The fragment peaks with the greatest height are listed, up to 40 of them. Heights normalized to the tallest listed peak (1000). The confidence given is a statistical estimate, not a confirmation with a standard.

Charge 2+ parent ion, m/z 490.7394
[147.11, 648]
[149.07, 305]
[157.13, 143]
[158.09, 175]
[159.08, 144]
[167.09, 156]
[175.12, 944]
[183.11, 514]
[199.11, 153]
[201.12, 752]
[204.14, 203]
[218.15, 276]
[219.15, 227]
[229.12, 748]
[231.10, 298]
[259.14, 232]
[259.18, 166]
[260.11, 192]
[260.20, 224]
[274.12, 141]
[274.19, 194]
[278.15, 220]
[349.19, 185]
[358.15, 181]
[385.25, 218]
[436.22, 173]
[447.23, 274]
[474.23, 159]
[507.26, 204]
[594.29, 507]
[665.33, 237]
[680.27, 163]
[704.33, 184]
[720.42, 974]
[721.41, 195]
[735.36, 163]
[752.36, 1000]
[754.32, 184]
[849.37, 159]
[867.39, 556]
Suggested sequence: LDSASASMAK (prob. 99%)
Modifications: none; Source protein: Long-chain specific acyl-CoA dehydrogenase, mitochondrial (Acadl, P15650); Organism: Rattus norvegicus; Observed mass: 979.464 Da; Residues the ladder does not order: none
Annotated peaks: 752.36 -> y8, 201.12 -> a2, 229.12 -> b2, 147.11 -> y1, 867.39 -> y9, 594.29 -> y6, 218.15 -> y2, 665.33 -> y7, 507.26 -> y5, 349.19 -> y3, 436.22 -> y4, 849.37 -> y9-H2O, 474.23 -> b5, 159.08 -> SA internal

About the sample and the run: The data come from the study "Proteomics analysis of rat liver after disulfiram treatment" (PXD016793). Species of origin: Rattus norvegicus. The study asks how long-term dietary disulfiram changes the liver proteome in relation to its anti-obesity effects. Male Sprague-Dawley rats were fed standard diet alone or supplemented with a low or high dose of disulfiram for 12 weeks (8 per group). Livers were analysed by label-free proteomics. The sample: strain: Sprague-Dawley; material: liver; treatment: none (standard diet alone); dose: 0 mg/kg body weight; medium: standard diet; time: 12 weeks. The digest was prepared with trypsin. Instrument = Q Exactive; fragmentation = HCD.